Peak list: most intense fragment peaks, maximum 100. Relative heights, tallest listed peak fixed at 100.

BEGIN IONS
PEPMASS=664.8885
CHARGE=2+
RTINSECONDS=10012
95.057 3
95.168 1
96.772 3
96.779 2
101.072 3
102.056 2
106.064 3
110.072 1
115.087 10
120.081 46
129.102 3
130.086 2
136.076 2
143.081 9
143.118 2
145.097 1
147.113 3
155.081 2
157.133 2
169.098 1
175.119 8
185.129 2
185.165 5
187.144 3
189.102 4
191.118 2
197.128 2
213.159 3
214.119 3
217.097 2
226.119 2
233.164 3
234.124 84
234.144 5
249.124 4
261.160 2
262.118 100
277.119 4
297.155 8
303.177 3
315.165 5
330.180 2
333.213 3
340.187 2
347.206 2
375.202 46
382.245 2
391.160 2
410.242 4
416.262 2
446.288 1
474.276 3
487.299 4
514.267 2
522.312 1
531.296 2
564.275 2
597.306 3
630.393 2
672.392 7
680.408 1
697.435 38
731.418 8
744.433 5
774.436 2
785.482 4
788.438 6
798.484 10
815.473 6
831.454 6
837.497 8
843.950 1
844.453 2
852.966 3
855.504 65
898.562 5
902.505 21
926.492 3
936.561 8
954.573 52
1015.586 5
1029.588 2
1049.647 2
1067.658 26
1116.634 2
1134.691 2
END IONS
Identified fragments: y1 = 175.119, y2 = 303.177, y3 = 416.262, y4 = 487.299, y6 = 697.435, y7 = 798.484, y8 = 855.504, y9 = 954.573, y10 = 1067.658, b2 = 262.118, b3 = 375.202, b4 = 474.276, b5 = 531.296, y6-17 = 680.408, y8-18 = 837.497, y9-18 = 936.561, y10-18 = 1049.647, a2 = 234.124, a3 = 347.206, int. LA-28 = 157.133, int. LA = 185.129, int. IV-28 = 185.165, int. IV = 213.159, int. FI-28 = 233.164, int. FI = 261.160, Q immonium = 101.072, F immonium = 120.081
Rank 1: (cam)-GFIVGTPLALQR (65%)

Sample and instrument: Recorded for this sample: organism: Synechococcus; treatment: cyanophage infection. Proteins were digested with trypsin. The spectra come from Q Exactive, and fragmentation was by HCD.